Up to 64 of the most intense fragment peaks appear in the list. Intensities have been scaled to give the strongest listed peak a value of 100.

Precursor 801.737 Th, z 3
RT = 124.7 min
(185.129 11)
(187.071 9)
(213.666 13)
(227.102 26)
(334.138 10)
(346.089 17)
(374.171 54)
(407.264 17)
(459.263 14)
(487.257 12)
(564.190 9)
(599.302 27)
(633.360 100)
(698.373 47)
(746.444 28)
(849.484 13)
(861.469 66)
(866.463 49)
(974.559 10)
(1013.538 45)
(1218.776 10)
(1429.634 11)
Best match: VPATSIEPAFADDDIDIPEFLK (90%)
Modifications: none
Theoretical neutral mass: 2402.1893 Da
Matched intensity: 88%
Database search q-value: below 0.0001
Protein match: Cell division protein FtsZ (ftsZ, A0ACD4BA80)
Position in protein: 359-380
Neutral mass: 2402.189 Da
Annotated peaks: y5 at 633.360 | y7 at 861.469 | PEF internal at 374.171 | b9 at 866.463 | b7 at 698.373 | b10 at 1013.538 | y6 at 746.444 | PATSIE internal at 599.302 | EP internal at 227.102 | DDD internal at 346.089 | y3 at 407.264 | IPEF internal at 487.257 | b14 at 1429.634 | y8 at 974.559 | FAD internal at 334.138 | AD internal at 187.071

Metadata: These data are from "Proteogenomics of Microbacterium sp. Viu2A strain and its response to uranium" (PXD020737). Biological source: Microbacterium sp. Recorded for this sample: strain: Viu2A. The proteins were cleaved with trypsin. The peptides were measured on Q Exactive HF.